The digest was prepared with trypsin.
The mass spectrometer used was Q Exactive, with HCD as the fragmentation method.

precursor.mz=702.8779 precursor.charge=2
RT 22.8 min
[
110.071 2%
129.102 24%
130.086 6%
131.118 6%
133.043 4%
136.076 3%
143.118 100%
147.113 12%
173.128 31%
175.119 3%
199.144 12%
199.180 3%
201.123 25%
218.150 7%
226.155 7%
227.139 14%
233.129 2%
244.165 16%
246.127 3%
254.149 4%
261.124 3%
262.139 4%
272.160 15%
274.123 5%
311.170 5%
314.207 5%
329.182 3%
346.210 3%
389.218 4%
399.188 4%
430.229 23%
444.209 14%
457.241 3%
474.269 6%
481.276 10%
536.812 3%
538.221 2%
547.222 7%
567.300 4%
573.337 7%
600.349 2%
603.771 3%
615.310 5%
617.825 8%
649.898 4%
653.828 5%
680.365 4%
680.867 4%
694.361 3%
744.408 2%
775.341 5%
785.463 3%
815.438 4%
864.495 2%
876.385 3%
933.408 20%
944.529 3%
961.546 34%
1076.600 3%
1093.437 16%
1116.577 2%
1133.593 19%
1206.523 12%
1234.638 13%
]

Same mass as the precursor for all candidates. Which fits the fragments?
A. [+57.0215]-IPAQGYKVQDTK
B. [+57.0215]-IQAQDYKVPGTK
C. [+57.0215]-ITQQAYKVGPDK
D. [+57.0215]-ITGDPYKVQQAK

D, which is [+57.0215]-ITGDPYKVQQAK. Matched b and y ions by option: 4 for A, 3 for B, 7 for C and 15 for D.

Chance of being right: 0.85
Peak assignments:
129.102,y1-H2O
130.086,y1-NH3
136.076,Y immonium
143.118,a1
147.113,y1
201.123,y2-NH3
218.150,y2
233.129,int(PY-CO)
244.165,a2
254.149,b2-H2O
261.124,int(PY)
272.160,b2
311.170,b3-H2O
329.182,b3
346.210,y3
389.218,int(PYK)
444.209,b4
457.241,y4-NH3
474.269,y4
481.276,y8^2+
567.300,y10^2+
573.337,y5
617.825,y11^2+
694.361,parent-NH3^2+
744.408,int(PYKVQQ)
864.495,y7
944.529,y8-NH3
961.546,y8
1116.577,y10-NH3
1133.593,y10
1234.638,y11